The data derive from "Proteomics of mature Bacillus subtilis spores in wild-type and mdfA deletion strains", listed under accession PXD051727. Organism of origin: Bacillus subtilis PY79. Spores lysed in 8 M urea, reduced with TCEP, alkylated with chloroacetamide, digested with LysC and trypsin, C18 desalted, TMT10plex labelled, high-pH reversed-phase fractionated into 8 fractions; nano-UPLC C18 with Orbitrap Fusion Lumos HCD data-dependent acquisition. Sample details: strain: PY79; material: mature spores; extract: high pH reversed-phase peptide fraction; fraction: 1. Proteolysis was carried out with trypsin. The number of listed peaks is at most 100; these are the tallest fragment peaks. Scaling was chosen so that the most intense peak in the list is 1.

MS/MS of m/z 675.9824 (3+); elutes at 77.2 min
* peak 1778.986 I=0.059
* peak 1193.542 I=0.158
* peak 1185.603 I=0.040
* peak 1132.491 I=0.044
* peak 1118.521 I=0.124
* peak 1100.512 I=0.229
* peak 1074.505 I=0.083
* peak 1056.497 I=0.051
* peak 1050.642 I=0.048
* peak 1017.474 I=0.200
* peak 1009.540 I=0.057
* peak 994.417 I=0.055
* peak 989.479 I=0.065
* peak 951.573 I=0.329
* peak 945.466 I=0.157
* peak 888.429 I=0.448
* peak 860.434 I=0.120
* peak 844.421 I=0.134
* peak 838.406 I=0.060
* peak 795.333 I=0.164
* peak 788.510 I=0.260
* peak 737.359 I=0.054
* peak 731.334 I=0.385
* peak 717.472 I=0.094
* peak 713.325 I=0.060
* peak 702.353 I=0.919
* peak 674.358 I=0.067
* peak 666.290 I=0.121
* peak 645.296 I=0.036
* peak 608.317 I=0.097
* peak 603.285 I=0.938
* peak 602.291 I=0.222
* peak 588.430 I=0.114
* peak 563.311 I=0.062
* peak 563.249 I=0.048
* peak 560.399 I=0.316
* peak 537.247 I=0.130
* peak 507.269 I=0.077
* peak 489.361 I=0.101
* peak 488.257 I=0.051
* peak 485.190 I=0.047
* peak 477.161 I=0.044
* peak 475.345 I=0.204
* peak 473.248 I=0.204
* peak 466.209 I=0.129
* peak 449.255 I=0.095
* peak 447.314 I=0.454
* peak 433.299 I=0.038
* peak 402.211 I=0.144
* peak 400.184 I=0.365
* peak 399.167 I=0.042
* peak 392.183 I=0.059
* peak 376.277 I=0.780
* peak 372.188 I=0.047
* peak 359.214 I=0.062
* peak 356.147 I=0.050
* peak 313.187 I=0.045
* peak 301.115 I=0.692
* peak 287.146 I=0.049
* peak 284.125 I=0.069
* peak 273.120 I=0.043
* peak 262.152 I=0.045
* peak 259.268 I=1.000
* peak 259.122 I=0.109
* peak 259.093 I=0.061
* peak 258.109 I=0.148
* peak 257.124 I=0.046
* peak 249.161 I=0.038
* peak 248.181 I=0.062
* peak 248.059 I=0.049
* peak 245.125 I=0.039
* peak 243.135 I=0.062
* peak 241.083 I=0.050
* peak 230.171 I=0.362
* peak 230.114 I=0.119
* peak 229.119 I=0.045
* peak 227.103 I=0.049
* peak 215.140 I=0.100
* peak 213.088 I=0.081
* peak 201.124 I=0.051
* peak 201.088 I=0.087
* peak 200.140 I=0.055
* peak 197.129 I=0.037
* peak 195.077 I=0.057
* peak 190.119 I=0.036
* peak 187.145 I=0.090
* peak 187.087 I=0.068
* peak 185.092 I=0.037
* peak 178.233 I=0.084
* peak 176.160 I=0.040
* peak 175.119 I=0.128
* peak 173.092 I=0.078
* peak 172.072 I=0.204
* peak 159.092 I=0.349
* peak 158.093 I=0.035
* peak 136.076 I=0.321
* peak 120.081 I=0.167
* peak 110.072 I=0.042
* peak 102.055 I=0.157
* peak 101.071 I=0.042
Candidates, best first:
#1 [TMT6plex]-EEDVWETLEEAGM[Oxidation]SR 99%
Calculated mass: 2024.9200 Da
Share of listed intensity explained: 42%
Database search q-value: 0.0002
From protein: DNA-directed RNA polymerase subunit beta (rpoB, P37870)
Protein positions: 997-1011
Order not shown by the fragments: G12-M13
Marked peaks: {"b3": 603.285, "b4": 702.353, "b5": 888.429, "y7-CH4SO": 731.334, "whole tag": 230.171, "W immonium": 159.092, "b7-H2O": 1100.512, "y6-CH4SO": 602.291, "y5-CH4SO": 473.248, "b6": 1017.474, "y7": 795.333, "y9-CH4SO": 945.466, "E immonium": 102.055, "internal EAG": 258.109, "y4-CH4SO": 402.211, "y8-CH4SO": 844.421, "y5": 537.247, "y4": 466.209, "y1": 175.119, "b7": 1118.521, "y6": 666.290, "a5": 860.434, "y10-CH4SO": 1074.505, "a4": 674.358, "a6": 989.479, "b1": 359.214, "b2": 488.257, "y2": 262.152, "y2-NH3": 245.125, "y1-NH3": 158.093}